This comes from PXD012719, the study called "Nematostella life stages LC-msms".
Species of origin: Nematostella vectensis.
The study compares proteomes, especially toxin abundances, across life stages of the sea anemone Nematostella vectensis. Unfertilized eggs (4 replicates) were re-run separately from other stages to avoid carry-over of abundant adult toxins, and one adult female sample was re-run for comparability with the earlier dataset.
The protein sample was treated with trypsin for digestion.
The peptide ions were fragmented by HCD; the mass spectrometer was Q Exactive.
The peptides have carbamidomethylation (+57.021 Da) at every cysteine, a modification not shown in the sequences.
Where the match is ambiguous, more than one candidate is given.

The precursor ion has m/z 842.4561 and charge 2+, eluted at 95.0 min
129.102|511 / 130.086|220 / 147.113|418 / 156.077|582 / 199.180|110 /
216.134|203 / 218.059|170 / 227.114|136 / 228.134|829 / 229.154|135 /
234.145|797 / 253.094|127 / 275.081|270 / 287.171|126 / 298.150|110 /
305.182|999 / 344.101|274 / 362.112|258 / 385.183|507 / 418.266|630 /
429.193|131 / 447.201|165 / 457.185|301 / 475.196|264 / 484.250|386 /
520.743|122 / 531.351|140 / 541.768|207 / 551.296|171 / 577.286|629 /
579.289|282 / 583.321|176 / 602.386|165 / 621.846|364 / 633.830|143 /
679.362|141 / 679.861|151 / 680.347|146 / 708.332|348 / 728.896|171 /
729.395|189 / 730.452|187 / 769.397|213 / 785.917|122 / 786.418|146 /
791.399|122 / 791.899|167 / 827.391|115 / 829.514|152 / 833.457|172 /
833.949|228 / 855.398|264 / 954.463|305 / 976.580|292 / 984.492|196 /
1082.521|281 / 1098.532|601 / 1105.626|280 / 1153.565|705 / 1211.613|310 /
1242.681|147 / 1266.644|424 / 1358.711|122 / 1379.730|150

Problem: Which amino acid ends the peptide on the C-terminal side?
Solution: It is lysine (K).

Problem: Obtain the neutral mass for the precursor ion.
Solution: Evaluating 2 × (m/z − 1.00728) gives 1682.898 Da.

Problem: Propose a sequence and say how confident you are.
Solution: LNVDHEFVQAIIASK 99%

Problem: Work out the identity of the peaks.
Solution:
y1-H2O	129.102
y1-NH3	130.086
y1	147.113
y2-H2O	216.134
b2	228.134
y2	234.145
int(DH)	253.094
y3-H2O	287.171
y3	305.182
y4	418.266
y5	531.351
b9²⁺	541.768
a5	551.296
b10²⁺	577.286
b5	579.289
y6	602.386
y11²⁺	621.846
b11²⁺	633.830
y12²⁺	679.362
y12²⁺ M+1	679.861
b6	708.332
y13²⁺	728.896
y13²⁺ M+1	729.395
y7	730.452
b14²⁺	769.397
y14²⁺	785.917
y14²⁺ M+1	786.418
y8	829.514
precursor-H2O²⁺	833.457
precursor-NH3²⁺	833.949
b7	855.398
b8	954.463
y9	976.580
b9	1082.521
y10	1105.626
b10	1153.565
y11	1242.681
b11	1266.644
b12	1379.730

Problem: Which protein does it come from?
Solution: Gasdermin pore forming domain-containing protein (NEMVEDRAFT_v1g248453, A7T146), residues 140 to 154.

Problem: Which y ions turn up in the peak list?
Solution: y1, y2, y3, y4, y5, y6, y7, y8, y9, y10, y11, y12, y13 and y14.